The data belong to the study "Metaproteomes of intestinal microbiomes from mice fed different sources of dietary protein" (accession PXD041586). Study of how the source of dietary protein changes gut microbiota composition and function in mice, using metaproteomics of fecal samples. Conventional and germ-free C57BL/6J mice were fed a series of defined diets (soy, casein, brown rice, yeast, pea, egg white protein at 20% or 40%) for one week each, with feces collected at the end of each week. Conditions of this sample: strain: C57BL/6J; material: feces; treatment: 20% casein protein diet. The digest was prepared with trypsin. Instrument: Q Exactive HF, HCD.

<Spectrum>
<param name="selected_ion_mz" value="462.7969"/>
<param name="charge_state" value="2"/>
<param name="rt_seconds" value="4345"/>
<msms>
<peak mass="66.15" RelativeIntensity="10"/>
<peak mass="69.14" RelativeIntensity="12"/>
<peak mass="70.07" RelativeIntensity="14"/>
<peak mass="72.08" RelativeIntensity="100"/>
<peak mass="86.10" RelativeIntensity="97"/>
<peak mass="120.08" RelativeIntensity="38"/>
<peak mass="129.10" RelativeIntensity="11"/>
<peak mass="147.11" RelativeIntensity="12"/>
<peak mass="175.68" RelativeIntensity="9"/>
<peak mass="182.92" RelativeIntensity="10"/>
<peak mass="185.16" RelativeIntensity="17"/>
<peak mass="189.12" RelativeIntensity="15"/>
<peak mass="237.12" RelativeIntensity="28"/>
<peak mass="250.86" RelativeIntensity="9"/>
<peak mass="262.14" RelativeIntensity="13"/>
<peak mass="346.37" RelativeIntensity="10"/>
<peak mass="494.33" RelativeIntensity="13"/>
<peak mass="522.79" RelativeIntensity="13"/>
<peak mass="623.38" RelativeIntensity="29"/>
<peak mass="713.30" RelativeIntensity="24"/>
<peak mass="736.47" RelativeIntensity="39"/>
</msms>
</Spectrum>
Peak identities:
72.08 → immonium V
86.10 → immonium L/I
736.47 → b7
623.38 → b6
189.12 → y2
70.07 → immonium P
Rank 1: KNPLGLIVA (confidence 45%); else anything else (confidence 55%)